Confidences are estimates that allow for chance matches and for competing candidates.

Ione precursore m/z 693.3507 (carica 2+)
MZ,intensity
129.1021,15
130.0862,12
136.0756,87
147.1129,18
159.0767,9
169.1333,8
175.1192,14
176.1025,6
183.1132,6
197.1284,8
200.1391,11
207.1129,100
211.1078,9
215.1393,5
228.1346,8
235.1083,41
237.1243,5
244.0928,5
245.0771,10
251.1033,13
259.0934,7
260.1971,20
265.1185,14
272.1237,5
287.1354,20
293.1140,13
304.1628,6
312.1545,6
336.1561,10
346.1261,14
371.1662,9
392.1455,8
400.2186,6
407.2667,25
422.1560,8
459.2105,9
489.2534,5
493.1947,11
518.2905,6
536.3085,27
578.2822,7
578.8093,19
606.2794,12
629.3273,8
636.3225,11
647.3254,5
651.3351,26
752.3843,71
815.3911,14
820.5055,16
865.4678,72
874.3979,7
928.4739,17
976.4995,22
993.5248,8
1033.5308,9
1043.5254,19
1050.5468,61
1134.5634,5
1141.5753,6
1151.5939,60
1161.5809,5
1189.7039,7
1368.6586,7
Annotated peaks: {"y1 +K": 147.1129, "y2 +L": 260.1971, "y3 +F": 407.2667, "y4 +E": 536.3085, "y5 +D": 651.3351, "y6 +T": 752.3843, "y7 +L": 865.4678, "y8 +Q": 993.5248, "y9 +G": 1050.5468, "y10 +T": 1151.5939, "b2 +AY": 235.1083, "b3 +T": 336.1561, "y1-H2O": 129.1021, "y1-NH3": 130.0862, "y8-NH3": 976.4995, "y9-NH3": 1033.5308, "y10-NH3": 1134.5634, "a2": 207.1129, "TG internal": 159.0767, "LT-H2O internal": 197.1284, "LT internal": 215.1393, "YT-CO internal": 237.1243, "DE internal": 245.0771, "YT internal": 265.1185, "TGQ internal": 287.1354, "TDE internal": 346.1261, "DEF internal": 392.1455, "TGQL internal": 400.2186, "LTDE internal": 459.2105, "TDEF internal": 493.1947, "imm. Y": 136.0756}
Suggested sequence: AYTGQLTDEFLK (almost certain, 99%)
Mods: none; Formula: C63H96N14O21; Calculated monoisotopic mass: 1384.6874 Da; Mass error: -0.4 ppm; Share of listed intensity explained: 72%; Stretches of unproven order: A1-Y2

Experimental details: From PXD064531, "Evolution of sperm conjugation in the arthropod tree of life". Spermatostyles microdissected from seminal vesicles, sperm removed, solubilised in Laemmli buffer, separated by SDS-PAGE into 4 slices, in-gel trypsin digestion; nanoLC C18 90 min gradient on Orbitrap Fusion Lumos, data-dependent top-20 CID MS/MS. Conditions of this sample: organism: Cuerna striata; material: spermatostyles (pooled from several males); extract: SDS-PAGE gel slice, in-gel tryptic digest; fraction: gel slice 2. Peptides were generated by digestion with trypsin. Mass spectrometer used: Orbitrap Fusion Lumos.